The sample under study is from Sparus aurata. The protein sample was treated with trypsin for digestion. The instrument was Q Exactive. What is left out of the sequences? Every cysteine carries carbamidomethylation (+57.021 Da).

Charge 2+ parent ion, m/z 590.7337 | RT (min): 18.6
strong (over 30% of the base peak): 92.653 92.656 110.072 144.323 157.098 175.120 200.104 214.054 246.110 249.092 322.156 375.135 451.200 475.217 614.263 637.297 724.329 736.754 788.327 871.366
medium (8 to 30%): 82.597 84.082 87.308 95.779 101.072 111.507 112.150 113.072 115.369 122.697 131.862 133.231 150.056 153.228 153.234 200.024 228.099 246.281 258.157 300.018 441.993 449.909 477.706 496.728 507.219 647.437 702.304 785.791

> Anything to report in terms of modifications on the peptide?
Modified: yes (oxidation on M4 and oxidation on M9).

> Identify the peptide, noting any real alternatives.
SGTM(ox)SSYEM(ox)R
How sure: near certain

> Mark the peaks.
175.120: y1 +R, 322.156: y2 +M(ox), 451.200: y3 +E, 614.263: y4 +Y, 788.327: y6 +SS, 246.110: b3 +SGT, 258.157: y2-CH4SO, 637.297: y5-CH4SO, 724.329: y6-CH4SO, 871.366: y7-CH4SO, 228.099: b3-H2O, 375.135: b4-H2O

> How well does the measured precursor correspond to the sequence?
The mass error is -0.7 ppm, as the calculated m/z is 590.7341.